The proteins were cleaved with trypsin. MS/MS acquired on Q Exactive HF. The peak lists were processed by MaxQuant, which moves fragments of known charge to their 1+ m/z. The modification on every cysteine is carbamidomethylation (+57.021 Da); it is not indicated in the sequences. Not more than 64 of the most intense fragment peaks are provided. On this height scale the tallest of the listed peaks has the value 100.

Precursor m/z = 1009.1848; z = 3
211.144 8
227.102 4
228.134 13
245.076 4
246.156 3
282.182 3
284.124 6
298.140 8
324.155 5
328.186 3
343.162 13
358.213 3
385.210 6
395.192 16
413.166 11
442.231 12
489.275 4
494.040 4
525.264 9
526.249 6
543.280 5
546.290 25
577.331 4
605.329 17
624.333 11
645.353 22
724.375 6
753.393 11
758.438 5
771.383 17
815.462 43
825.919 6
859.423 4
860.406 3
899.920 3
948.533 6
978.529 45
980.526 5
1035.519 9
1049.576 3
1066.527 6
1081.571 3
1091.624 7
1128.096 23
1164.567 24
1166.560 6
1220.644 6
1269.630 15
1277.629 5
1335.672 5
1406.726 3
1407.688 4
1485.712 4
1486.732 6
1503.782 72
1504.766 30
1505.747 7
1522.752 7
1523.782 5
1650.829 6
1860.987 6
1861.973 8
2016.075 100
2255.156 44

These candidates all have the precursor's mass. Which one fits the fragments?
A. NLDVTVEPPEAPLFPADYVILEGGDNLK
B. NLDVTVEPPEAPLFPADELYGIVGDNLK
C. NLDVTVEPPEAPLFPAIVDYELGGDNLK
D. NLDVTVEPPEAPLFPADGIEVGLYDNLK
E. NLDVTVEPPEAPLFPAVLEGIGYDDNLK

Final answer: B, NLDVTVEPPEAPLFPADELYGIVGDNLK. Per candidate, the matched b and y ions number 17 for A, 22 for B, 16 for C, 16 for D and 15 for E.

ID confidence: very strong, 99%
Fragment matches: 1503.782 -> y14; 978.529 -> y9; 2255.156 -> y21; 815.462 -> y8; 1504.766 -> b14-H2O; 546.290 -> y5; 1128.096 -> y21 2+; 645.353 -> y6; 771.383 -> b7; 605.329 -> PPEAPL internal; 395.192 -> PPEA internal; 343.162 -> b3; 228.134 -> b2; 442.231 -> b4; 624.333 -> b6-H2O; 413.166 -> PADE internal; 525.264 -> b5-H2O; 211.144 -> PL internal; 298.140 -> PEA internal; 1505.747 -> b14-NH3; 1091.624 -> y10; 1522.752 -> b14; 1650.829 -> y15; 825.919 -> y15 2+; 1220.644 -> y11; 1860.987 -> y17; 385.210 -> IVGD internal; 284.124 -> PAD internal; 526.249 -> b5-NH3; 1486.732 -> y14-NH3; 324.155 -> EPP internal; 758.438 -> y7; 1335.672 -> y12; 543.280 -> b5; 227.102 -> EP internal; 489.275 -> y4; 245.076 -> DE internal; 1406.726 -> y13; 358.213 -> PLF internal; 282.182 -> APL internal; 328.186 -> LDV internal